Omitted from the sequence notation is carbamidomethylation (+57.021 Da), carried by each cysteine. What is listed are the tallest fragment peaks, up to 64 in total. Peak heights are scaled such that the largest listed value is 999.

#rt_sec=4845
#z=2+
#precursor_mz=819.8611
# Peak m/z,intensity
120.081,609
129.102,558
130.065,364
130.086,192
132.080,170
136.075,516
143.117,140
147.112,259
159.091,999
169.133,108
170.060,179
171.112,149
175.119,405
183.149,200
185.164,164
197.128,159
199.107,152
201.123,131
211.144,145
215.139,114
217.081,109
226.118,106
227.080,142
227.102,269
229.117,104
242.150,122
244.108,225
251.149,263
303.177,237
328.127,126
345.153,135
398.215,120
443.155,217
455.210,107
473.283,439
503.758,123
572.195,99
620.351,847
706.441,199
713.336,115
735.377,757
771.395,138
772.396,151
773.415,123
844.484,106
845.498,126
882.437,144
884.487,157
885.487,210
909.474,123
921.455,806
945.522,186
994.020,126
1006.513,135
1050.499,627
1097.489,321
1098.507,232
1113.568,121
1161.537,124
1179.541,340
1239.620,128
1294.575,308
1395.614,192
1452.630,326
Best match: WGTDEEWDFGLQR (confident, 99%)
Molecular formula: C74H99N19O24; Monoisotopic mass: 1637.7110 Da; Backbone bonds with an ion: 11 of 12; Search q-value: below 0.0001; Measured neutral mass: 1637.708 Da; Stretches of unproven order: G10-L11
Labelled peaks: 120.081 -> immonium F, 143.117 -> GL-CO internal, 159.091 -> immonium W, 171.112 -> GL internal, 175.119 -> y1, 217.081 -> TD internal, 242.150 -> LQ internal, 244.108 -> b2, 303.177 -> y2, 345.153 -> b3, 473.283 -> y4, 620.351 -> y5, 735.377 -> y6, 921.455 -> y7, 1050.499 -> y8, 1161.537 -> y9-H2O, 1179.541 -> y9, 1294.575 -> y10, 1395.614 -> y11, 1452.630 -> y12

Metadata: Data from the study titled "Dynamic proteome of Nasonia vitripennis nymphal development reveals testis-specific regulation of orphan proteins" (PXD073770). Source organism: Nasonia vitripennis. Proteins were proteolysed with trypsin. Instrument for these spectra: Q Exactive HF.